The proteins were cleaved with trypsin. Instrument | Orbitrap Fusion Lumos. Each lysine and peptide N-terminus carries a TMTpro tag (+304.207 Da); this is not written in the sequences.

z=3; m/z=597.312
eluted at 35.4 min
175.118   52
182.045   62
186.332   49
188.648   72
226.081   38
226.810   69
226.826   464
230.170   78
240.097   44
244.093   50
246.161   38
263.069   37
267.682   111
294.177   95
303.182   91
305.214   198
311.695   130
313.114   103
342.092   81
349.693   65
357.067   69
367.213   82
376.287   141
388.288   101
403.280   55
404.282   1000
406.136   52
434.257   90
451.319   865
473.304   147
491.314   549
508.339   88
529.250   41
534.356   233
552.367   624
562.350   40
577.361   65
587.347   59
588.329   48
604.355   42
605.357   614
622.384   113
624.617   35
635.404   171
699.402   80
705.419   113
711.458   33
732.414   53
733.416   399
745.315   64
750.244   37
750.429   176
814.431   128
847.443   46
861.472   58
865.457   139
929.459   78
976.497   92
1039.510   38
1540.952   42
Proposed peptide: VSNQQDDM[+15.9949]TK
Estimated confidence: secure, 99%
Calculated monoisotopic mass: 1788.9173 Da
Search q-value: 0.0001
Observed mass: 1788.914 Da
Peaks accounted for: {"244.093": "internal QD", "263.069": "internal DM[+15.9949]", "267.682": "y2-H2O++", "305.214": "cleaved tag", "376.287": "a1", "404.282": "b1", "451.319": "y1", "473.304": "b2-H2O", "491.314": "b2", "534.356": "y2-H2O", "552.367": "y2", "577.361": "a3", "587.347": "b3-H2O", "588.329": "b3-NH3", "605.357": "b3", "635.404": "y3-CH4SO", "699.402": "y3", "705.419": "a4", "733.416": "b4", "750.429": "y4-CH4SO", "814.431": "y4", "861.472": "b5", "865.457": "y5-CH4SO", "929.459": "y5", "976.497": "b6", "1039.510": "y6-H2O"}